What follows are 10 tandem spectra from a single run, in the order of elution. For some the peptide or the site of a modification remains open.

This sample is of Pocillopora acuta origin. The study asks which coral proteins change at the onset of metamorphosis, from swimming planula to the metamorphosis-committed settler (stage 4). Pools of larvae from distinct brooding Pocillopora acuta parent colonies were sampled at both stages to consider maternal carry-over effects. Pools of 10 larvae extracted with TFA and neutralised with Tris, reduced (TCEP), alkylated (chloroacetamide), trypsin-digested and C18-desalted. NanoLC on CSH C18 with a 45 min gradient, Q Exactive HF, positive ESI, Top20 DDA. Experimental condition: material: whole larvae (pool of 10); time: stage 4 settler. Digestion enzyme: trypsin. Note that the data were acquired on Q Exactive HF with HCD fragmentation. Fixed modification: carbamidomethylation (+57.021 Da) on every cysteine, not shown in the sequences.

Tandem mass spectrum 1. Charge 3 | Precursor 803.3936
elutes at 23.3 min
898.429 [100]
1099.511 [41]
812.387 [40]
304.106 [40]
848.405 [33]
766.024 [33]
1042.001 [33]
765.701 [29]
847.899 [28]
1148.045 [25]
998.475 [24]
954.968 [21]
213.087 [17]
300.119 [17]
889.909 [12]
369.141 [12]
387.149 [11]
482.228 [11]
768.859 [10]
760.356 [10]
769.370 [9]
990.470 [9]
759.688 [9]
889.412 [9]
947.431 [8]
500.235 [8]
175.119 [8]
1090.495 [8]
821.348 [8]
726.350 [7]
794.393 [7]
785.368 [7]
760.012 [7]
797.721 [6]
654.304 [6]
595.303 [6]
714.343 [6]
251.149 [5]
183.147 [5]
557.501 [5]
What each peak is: 175.119 -> y1; 768.859 -> y13^2+; 812.387 -> y14^2+; 847.899 -> y15^2+; 898.429 -> y16^2+; 954.968 -> y17^2+; 998.475 -> y18^2+; 1042.001 -> y19^2+; 1099.511 -> y20^2+; 1148.045 -> y21^2+; 500.235 -> b5; 760.356 -> y13-17^2+; 889.412 -> y16-18^2+; 889.909 -> y16-17^2+; 1090.495 -> y20-18^2+; 482.228 -> b5-18; 595.303 -> b6-18; 183.147 -> a2; 797.721 -> precursor-17^3+; 213.087 -> int PD; 300.119 -> int PDS; 387.149 -> int PDSS; 848.405 -> y15^2+ M+1
Candidates:
1. IPDSSITASSVYNSHYRPSNGR | good
Modifications: none
Elemental formula: C102H158N32O36
Theoretical neutral mass: 2407.1516 Da
Protein: F5/8 type C domain-containing protein (PMEA_00001637, A0AAU9WC68)
Order not shown by the fragments: S10-G21

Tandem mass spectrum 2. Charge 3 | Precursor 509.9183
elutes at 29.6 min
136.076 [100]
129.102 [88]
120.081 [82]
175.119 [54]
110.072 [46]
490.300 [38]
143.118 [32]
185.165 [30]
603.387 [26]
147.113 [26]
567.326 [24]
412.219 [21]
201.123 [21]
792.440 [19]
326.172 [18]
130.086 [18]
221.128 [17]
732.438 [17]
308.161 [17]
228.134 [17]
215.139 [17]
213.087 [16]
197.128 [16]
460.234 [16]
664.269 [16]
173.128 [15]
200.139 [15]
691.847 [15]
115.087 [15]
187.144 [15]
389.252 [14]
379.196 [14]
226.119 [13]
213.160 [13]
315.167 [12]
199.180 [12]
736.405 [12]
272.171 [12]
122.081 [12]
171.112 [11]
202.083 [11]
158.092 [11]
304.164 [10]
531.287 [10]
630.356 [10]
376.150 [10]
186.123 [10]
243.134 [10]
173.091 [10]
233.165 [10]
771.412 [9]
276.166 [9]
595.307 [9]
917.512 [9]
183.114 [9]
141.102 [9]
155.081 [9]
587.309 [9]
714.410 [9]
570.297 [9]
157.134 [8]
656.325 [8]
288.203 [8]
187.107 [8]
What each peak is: 175.119 -> y1; 276.166 -> y2; 389.252 -> y3; 490.300 -> y4; 603.387 -> y5; 732.438 -> y6; 664.269 -> b5; 158.092 -> y1-17; 186.123 -> y3-18^2+; 714.410 -> y6-18; 376.150 -> int PDY; 136.076 -> immonium Y
Candidates:
1. CKPDYMELTLTR via the M+1 peak | firm
Modifications: only the fixed ones
Elemental formula: C65H107N17O21S2
Theoretical neutral mass: 1525.7269 Da
Order not shown by the fragments: C1-Y5

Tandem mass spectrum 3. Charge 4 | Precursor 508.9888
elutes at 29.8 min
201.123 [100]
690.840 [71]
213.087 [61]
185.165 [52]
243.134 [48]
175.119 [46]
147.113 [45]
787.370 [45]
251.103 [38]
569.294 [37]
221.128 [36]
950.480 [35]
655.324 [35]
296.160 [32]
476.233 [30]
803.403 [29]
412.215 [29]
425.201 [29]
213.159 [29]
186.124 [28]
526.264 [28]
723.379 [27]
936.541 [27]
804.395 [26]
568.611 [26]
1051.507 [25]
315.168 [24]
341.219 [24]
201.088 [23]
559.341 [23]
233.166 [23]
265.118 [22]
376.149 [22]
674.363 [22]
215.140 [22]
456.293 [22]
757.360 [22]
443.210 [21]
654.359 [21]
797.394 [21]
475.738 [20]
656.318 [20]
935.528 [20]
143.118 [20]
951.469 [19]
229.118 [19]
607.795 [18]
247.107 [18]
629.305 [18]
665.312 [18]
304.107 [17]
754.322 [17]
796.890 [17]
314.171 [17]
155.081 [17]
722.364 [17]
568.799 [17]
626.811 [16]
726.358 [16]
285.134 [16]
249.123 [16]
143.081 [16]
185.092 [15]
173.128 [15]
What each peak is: 147.113 -> y1; 559.341 -> y4; 674.363 -> y5; 803.403 -> y6; 950.480 -> y7; 475.738 -> y7^2+; 1051.507 -> y8; 526.264 -> y8^2+; 607.795 -> y9^2+; 665.312 -> y10^2+; 476.233 -> y11^3+; 201.088 -> b2; 314.171 -> b3; 443.210 -> b4; 296.160 -> b3-18; 425.201 -> b4-18; 376.149 -> int YPD
Candidates:
1. EALEYPDYTFEDHFKK via the M+1 peak | firm
Modifications: none
Elemental formula: C95H130N20O30
Theoretical neutral mass: 2030.9262 Da
Protein: Flavin-containing monooxygenase (pdam_00015598, A0A3M6TX11)
Order not shown by the fragments: E1-A2, H13-K15

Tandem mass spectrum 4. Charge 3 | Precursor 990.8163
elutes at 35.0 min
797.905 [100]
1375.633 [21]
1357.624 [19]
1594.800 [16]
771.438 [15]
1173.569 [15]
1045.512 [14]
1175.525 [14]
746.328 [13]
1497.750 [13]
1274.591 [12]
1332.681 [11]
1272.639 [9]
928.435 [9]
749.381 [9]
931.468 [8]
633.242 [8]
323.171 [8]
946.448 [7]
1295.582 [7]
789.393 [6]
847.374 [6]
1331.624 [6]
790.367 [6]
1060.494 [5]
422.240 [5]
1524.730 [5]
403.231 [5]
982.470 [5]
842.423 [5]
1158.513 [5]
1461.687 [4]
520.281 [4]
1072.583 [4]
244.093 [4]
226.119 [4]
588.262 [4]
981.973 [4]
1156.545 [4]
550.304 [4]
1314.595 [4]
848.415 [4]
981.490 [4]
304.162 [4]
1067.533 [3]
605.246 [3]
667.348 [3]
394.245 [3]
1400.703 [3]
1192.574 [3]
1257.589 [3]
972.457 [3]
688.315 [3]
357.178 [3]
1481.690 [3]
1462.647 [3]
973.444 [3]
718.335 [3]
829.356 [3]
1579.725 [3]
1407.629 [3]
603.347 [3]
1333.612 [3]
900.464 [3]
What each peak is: 304.162 -> y2; 403.231 -> y3; 603.347 -> y5; 771.438 -> y7; 931.468 -> y8; 1045.512 -> y9; 1173.569 -> y10; 1272.639 -> y11; 1400.703 -> y12; 1497.750 -> y13; 749.381 -> y13^2+; 1594.800 -> y14; 797.905 -> y14^2+; 633.242 -> b5; 746.328 -> b6; 847.374 -> b7; 946.448 -> b8; 1060.494 -> b9; 1175.525 -> b10; 588.262 -> b10^2+; 1274.591 -> b11; 1375.633 -> b12; 688.315 -> b12^2+; 1156.545 -> y10-17; 789.393 -> y14-17^2+; 928.435 -> b8-18; 1357.624 -> b12-18; 718.335 -> a6; 226.119 -> int PQ; 323.171 -> int PPQ; 422.240 -> int PPQV; 550.304 -> int PPQVQ
Candidates:
1. SCTFHITVNDVTPPQVQNCPASIVER via the M+1 peak | firm
Modifications: only the fixed ones
Elemental formula: C126H201N37O42S2
Theoretical neutral mass: 2968.4171 Da
Order not shown by the fragments: S1-H5, P20-A21, S22-I23, E25-R26

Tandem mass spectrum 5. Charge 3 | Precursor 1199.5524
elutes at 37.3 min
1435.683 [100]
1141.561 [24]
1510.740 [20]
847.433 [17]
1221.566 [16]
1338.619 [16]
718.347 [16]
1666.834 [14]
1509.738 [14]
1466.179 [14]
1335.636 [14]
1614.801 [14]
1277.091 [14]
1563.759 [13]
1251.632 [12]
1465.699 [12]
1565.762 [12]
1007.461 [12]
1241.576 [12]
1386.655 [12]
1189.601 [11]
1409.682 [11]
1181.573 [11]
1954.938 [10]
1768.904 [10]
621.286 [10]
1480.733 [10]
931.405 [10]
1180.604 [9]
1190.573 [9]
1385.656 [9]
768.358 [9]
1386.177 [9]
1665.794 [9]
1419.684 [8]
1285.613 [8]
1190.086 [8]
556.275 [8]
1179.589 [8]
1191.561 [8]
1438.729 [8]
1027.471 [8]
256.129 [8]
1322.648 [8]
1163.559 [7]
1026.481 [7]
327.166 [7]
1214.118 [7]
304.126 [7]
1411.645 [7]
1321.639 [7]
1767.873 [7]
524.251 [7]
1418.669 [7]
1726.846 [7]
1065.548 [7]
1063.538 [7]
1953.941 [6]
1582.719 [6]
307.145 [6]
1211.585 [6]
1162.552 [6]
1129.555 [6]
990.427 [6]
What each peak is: 307.145 -> y2; 621.286 -> y4; 768.358 -> y5; 931.405 -> y6; 1241.576 -> y9; 1338.619 -> y10; 1435.683 -> y11; 718.347 -> y11^2+; 1563.759 -> y12; 1726.846 -> y13; 1953.941 -> y15; 1141.561 -> y19^2+; 1221.566 -> y20^2+; 1285.613 -> y21^2+; 1385.656 -> y23^2+; 1465.699 -> y24^2+; 1582.719 -> y26^2+; 1418.669 -> y11-17; 1277.091 -> y21-17^2+; 256.129 -> b3-18; 327.166 -> b4-18; 524.251 -> int NVYF; 556.275 -> int PSGSNL; 1419.684 -> y11-17 M+1; 1954.938 -> y15 M+1
Candidates:
1. VSSASSFCTVQCPSGSNLYKPPPNVYFWQCK via the M+1 peak | firm
Modifications: only the fixed ones
Elemental formula: C160H235N41O48S3
Theoretical neutral mass: 3594.6370 Da
Order not shown by the fragments: V1-S5, S6-F7, T9-V10, P13-S16, N17-L18, P23-V25, W28-Q29, C30-K31

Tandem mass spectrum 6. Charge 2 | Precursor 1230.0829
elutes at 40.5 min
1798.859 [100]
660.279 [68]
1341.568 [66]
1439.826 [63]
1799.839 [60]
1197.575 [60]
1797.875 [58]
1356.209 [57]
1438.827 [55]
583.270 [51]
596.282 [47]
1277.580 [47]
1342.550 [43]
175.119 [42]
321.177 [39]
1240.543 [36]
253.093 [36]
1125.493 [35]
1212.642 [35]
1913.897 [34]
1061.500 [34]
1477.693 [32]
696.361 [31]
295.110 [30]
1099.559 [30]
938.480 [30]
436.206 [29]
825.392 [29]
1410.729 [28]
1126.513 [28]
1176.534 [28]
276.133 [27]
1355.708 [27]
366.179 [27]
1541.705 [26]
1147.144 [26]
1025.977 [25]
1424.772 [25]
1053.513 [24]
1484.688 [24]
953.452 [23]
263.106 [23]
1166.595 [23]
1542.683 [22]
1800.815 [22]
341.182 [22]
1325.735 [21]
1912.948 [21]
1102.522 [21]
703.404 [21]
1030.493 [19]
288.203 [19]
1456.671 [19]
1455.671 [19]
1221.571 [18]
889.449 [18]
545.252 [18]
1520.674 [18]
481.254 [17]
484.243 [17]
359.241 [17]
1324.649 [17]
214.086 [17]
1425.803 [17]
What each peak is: 321.177 -> y3; 436.206 -> y4; 583.270 -> y5; 696.361 -> y6; 825.392 -> y7; 938.480 -> y8; 1053.513 -> y9; 1166.595 -> y10; 1797.875 -> y15; 295.110 -> b2; 545.252 -> b4; 660.279 -> b5; 481.254 -> b4-64; 596.282 -> b5-64; 366.179 -> int IHD
Candidates:
1. FM[Oxidation]IHDPNYQELDIEIFDSSK via the M+2 peak | fair
2. FM[Oxidation]IHDPN[Deamidated]YQELDIEIFDSSK via the M+1 peak | speculative
3. FM[Oxidation]IHDPNYQ[Deamidated]ELDIEIFDSSK via the M+1 peak | speculative
A deamidated peptide is hard to tell from a heavier isotope of the unmodified one.

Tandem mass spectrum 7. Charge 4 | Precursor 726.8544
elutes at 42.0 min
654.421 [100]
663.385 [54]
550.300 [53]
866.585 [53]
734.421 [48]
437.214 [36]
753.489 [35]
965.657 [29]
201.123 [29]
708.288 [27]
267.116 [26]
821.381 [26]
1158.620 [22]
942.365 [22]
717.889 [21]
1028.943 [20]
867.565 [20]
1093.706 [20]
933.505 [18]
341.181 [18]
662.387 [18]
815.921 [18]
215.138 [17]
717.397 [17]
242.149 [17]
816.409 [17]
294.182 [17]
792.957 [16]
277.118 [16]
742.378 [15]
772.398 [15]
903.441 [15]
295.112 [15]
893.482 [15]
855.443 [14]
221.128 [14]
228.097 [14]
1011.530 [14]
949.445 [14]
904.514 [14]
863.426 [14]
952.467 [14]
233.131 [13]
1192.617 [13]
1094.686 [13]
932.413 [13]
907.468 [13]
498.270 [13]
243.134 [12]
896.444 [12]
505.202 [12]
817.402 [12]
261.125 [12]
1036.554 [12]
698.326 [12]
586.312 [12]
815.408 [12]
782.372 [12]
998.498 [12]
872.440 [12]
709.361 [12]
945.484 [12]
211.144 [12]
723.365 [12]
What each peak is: 437.214 -> y3; 550.300 -> y4; 663.385 -> y5; 734.421 -> y6; 904.514 -> y8; 261.125 -> b2; 505.202 -> b4; 1028.943 -> b18^2+; 717.397 -> y6-17; 863.426 -> y15-18^2+; 782.372 -> b13-18^2+; 233.131 -> a2; 242.149 -> int AGI
Candidates:
1. M[Oxidation]LEDLSGNRKEEYMSEAGIALLFDR via the M+1 peak | good
Modifications: oxidation on M1
Elemental formula: C124H199N33O43S2
Theoretical neutral mass: 2902.3841 Da
Order not shown by the fragments: M1-L2, E3-D4, L5-A17, F23-R25

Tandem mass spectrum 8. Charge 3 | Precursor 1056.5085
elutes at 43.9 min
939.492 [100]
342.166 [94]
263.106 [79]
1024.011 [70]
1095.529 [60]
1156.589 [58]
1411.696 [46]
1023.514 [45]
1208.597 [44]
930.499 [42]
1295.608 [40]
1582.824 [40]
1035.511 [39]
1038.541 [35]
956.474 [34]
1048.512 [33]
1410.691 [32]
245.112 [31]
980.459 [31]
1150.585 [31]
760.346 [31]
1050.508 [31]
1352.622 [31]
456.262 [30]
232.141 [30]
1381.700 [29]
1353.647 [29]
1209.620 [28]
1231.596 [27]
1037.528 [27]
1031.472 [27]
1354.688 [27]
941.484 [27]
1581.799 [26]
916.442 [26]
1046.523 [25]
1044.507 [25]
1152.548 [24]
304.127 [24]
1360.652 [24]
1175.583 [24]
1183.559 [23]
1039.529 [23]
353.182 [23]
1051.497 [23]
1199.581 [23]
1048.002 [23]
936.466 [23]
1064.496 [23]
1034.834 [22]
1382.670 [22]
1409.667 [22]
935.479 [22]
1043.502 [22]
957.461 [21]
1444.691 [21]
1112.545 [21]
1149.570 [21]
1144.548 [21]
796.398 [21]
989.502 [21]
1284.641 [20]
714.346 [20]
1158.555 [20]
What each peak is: 980.459 -> y9; 1295.608 -> y12; 456.262 -> b4; 714.346 -> b6; 956.474 -> b8; 1043.502 -> b9; 1156.589 -> b10; 936.466 -> b16^2+; 1144.548 -> b20^2+; 760.346 -> y7-18; 1231.596 -> y12-64; 1354.688 -> b12-17; 1050.508 -> precursor-17^3+; 1044.507 -> b9 M+1
Candidates:
1. RELGEELESLKSELEESIDTTAAAQDM[Oxidation]R via the M+1 peak | fair

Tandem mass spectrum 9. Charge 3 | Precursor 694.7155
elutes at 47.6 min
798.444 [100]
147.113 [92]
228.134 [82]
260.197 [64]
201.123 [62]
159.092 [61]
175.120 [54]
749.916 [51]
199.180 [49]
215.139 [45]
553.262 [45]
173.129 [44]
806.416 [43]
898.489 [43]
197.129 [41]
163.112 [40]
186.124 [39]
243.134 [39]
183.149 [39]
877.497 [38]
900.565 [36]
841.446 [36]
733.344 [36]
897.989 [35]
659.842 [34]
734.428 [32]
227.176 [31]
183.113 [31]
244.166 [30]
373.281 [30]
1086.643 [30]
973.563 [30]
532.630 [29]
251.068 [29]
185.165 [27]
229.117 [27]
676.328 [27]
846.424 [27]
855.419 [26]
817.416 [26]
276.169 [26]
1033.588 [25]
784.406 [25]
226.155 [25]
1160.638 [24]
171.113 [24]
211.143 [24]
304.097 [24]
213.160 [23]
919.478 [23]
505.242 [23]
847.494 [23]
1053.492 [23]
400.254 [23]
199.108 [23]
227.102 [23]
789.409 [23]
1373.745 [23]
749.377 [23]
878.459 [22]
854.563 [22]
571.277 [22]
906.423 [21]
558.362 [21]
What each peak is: 147.113 -> y1; 260.197 -> y2; 373.281 -> y3; 841.446 -> y13^2+; 897.989 -> y14^2+; 400.254 -> b4; 906.423 -> b8; 1053.492 -> b9; 846.424 -> b14-17^2+; 159.092 -> immonium W; 898.489 -> y14^2+ M+1
Candidates:
1. TGKLDFDEFKEVWILIK via the M+1 peak | firm
Modifications: none
Elemental formula: C100H153N21O27
Theoretical neutral mass: 2080.1245 Da
Protein: Calpain 9 (PMEA_00035634, A0AAU9Y0C7)
Order not shown by the fragments: T1-K3, D5-E8, K10-I14

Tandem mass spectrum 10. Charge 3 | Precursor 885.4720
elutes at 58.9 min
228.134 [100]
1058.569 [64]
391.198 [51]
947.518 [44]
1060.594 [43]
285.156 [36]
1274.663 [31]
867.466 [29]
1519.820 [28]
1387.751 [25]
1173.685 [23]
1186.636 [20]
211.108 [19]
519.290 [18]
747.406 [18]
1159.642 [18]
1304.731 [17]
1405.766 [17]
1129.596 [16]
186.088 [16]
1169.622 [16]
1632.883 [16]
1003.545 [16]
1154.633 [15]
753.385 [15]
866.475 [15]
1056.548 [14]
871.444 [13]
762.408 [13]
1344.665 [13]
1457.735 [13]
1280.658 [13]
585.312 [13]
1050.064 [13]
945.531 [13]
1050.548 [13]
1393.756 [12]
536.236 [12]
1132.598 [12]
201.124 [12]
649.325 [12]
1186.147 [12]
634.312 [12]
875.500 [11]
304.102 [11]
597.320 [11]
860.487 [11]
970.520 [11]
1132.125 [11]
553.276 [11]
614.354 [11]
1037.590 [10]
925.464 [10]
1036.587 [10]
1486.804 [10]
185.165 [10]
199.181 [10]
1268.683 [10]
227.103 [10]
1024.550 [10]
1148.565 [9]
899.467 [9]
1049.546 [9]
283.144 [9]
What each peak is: 519.290 -> y4; 634.312 -> y5; 747.406 -> y6; 860.487 -> y7; 947.518 -> y8; 1060.594 -> y9; 1173.685 -> y10; 1304.731 -> y11; 1405.766 -> y12; 1519.820 -> y13; 1632.883 -> y14; 945.531 -> y17^2+; 1058.569 -> y19^2+; 1132.125 -> y20^2+; 228.134 -> b2; 391.198 -> b3; 1387.751 -> y12-18; 1049.546 -> y19-18^2+; 1050.064 -> y19-17^2+; 1268.683 -> y22-18^2+; 211.108 -> b2-17; 201.124 -> int SL; 227.103 -> int PE
Candidates:
1. VQYFPEGSLLNTMIISIIDSEKR via the M+1 peak | firm
Modifications: none
Elemental formula: C119H193N29O37S
Theoretical neutral mass: 2652.3833 Da
Order not shown by the fragments: V1-Q2, P5-E6, G7-L9, S20-R23